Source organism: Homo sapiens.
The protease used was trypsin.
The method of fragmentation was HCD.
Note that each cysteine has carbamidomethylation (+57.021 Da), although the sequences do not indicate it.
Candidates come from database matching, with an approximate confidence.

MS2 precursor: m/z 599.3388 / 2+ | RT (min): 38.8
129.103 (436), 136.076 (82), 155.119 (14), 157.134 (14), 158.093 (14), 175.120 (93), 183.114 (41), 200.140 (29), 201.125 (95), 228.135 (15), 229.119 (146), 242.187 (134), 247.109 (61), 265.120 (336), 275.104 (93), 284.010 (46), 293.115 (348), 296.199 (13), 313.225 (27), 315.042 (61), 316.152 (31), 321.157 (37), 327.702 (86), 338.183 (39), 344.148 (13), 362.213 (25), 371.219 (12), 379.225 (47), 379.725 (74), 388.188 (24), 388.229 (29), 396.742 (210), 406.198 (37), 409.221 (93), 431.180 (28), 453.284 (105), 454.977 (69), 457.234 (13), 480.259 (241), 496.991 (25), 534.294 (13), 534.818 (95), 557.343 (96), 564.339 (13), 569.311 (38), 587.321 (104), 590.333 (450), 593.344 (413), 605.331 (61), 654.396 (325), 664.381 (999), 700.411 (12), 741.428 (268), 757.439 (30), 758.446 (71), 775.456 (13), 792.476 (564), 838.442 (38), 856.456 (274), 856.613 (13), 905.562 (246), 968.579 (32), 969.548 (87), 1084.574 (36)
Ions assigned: 175.120: y1 | 338.183: y2 | 409.221: y3 | 480.259: y4 | 593.344: y5 | 664.381: y6 | 792.476: y7 | 396.742: y7^2+ | 905.562: y8 | 453.284: y8^2+ | 534.818: y9^2+ | 293.115: b2 | 406.198: b3 | 534.294: b4 | 605.331: b5 | 158.093: y1-17 | 321.157: y2-17 | 775.456: y7-17 | 388.229: y7-17^2+ | 275.104: b2-18 | 388.188: b3-18 | 587.321: b5-18 | 700.411: b6-18 | 265.120: a2 | 590.333: p-18^2+ | 200.140: int. KA | 242.187: int. LK | 313.225: int. LKA | 136.076: imm(Y)
Best candidate: EYLKALAAYR (confident, 99%)
Chemical formula: C56H88N14O15
Calculated monoisotopic mass: 1196.6554 Da
Mass error: +6.4 ppm
Bond coverage: 9 of 9
Organism: Homo sapiens